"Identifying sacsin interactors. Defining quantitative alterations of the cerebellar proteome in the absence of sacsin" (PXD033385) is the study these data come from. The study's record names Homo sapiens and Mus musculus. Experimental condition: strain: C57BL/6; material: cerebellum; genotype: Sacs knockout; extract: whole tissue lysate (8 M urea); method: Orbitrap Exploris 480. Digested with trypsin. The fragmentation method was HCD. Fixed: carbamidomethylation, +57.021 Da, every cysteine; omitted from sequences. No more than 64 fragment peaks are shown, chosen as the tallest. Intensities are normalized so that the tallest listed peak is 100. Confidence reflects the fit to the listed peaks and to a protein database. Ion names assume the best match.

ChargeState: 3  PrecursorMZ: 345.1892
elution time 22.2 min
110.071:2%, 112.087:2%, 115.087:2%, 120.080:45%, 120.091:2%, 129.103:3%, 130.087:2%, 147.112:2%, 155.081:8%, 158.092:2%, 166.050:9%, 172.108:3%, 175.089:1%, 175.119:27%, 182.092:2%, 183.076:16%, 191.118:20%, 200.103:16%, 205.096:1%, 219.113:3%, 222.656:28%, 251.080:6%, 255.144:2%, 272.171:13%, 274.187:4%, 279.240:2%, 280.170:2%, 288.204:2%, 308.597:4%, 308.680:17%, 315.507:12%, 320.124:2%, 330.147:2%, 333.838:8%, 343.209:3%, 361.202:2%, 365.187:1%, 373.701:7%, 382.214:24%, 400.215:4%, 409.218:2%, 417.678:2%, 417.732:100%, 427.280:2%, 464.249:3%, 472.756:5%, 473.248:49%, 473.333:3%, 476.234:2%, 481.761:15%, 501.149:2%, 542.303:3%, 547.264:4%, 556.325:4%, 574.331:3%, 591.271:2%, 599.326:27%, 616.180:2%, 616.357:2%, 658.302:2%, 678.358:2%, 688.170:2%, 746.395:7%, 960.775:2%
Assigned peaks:
417.73: y(7)++
473.25: y(8)-NH3++
120.08: immonium F
222.66: y(3)++
599.33: y(5)-NH3+
175.12: y(1)+
382.21: y(6)++
191.12: int. AF-CO
308.68: y(5)++
183.08: b(2)-NH3+
200.10: b(2)+
481.76: y(8)++
746.40: y(6)-NH3+
373.70: y(6)-NH3++
472.76: y(8)-H2O++
219.11: int. AF
542.30: y(4)-NH3+
172.11: a(2)+
280.17: y(4)++
112.09: immonium R-NH3
616.36: y(5)+
158.09: y(1)-NH3+
409.22: y(7)-NH3++
427.28: y(3)-NH3+
255.14: y(6)+++
288.20: y(2)+
182.09: b(2)-H2O+
320.12: int. FGD
205.10: int. FG
ID: AQAFGDRIR, near certain
Modifications: none | Calculated monoisotopic mass: 1032.5465 Da | Mass error: -0.7 ppm | Share of listed intensity explained: 78% | Bonds covered: 8 of 8 | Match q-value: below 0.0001 | Neutral mass: 1032.546 Da